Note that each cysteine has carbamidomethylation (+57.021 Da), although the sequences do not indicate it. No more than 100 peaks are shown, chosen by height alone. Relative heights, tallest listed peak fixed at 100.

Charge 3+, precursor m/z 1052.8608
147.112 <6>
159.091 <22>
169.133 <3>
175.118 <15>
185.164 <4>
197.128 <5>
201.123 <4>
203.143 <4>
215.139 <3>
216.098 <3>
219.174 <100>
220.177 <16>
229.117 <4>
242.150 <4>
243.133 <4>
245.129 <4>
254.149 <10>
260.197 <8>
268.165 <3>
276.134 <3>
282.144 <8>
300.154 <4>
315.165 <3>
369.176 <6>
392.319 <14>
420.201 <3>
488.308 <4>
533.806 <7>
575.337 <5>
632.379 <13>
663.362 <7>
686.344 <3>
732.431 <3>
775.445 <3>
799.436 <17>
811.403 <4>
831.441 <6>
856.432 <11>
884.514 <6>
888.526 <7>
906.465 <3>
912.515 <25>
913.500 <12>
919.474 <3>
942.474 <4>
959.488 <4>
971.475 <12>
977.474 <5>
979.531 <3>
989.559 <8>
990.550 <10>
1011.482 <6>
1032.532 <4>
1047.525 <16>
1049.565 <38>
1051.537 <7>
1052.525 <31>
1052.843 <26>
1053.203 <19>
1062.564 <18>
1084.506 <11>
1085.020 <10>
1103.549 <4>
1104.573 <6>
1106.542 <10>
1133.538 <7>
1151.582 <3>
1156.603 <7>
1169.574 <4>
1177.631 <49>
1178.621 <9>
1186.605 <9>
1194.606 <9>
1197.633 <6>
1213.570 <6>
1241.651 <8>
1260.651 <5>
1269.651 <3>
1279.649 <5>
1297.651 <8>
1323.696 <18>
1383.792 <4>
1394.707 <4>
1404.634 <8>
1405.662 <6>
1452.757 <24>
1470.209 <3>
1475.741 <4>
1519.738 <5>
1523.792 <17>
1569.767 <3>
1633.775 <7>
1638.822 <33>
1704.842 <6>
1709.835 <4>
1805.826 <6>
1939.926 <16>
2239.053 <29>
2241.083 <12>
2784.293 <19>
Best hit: RLEEASLLHQFQADADDIDAWMLDILK - confident
Molecular formula: C140H218N36O45S
Mass error: +0.3 ppm
Cleavages seen: 19 of 26
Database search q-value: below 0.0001
Species: Homo sapiens
Order not fixed by the main ion series: R1-A5, F11-Q12, M22-L23
Annotation:
147.112  y1
159.091  imm W
260.197  y2
300.154  int IDA
488.308  y4
686.344  b6
732.431  y6
799.436  b7
811.403  b14-NH3(2+)
884.514  a8
912.515  b8
989.559  y8
1032.532  b9-NH3
1049.565  b9
1084.506  b19(2+)
1104.573  y9
1177.631  b10
1279.649  y22(2+)
1452.757  b12
1523.792  b13
1633.775  y14
1638.822  b14
1709.835  b15
1939.926  b17
2239.053  b20
2784.293  b24

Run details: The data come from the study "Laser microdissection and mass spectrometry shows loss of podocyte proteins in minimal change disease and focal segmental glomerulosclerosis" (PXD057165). Source organism: Homo sapiens. The sample: material: kidney glomeruli (laser-microdissected, FFPE biopsy); clinical group: membranous nephropathy. The digesting enzyme was trypsin. Instrument of acquisition: Q Exactive.